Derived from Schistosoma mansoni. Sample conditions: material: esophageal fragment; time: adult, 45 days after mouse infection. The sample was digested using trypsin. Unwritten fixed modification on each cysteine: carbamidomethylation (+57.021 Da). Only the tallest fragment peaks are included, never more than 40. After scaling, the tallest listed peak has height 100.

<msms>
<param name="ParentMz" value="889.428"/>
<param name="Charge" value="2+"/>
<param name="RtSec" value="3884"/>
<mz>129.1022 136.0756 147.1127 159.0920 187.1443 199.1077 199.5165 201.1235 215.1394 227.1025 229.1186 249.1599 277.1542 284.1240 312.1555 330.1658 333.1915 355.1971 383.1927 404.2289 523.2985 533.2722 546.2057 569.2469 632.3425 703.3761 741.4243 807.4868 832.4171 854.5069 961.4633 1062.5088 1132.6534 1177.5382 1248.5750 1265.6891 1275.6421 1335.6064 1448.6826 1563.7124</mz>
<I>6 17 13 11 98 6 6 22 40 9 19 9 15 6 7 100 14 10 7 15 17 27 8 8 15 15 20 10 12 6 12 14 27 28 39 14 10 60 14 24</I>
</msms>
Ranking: {"TLDLSADTEEAVEAWK": 0.99}
Modified residues: none
Chemical formula: C77H120N18O30
Calculated monoisotopic mass: 1776.8418 Da
Backbone bonds with an ion: 14 of 15
Order taken from the database: T1-L2
Interpreted peaks: y1-H2O = 129.1022; y1 = 147.1127; Imm-W = 159.0920; a2 = 187.1443; internal LS = 201.1235; b2 = 215.1394; internal LD = 229.1186; b3-H2O = 312.1555; b3 = 330.1658; y2 = 333.1915; y3 = 404.2289; y4 = 533.2722; y5 = 632.3425; y6 = 703.3761; y7 = 832.4171; y8 = 961.4633; y9 = 1062.5088; y10 = 1177.5382; y11 = 1248.5750; y12 = 1335.6064; y13 = 1448.6826; y14 = 1563.7124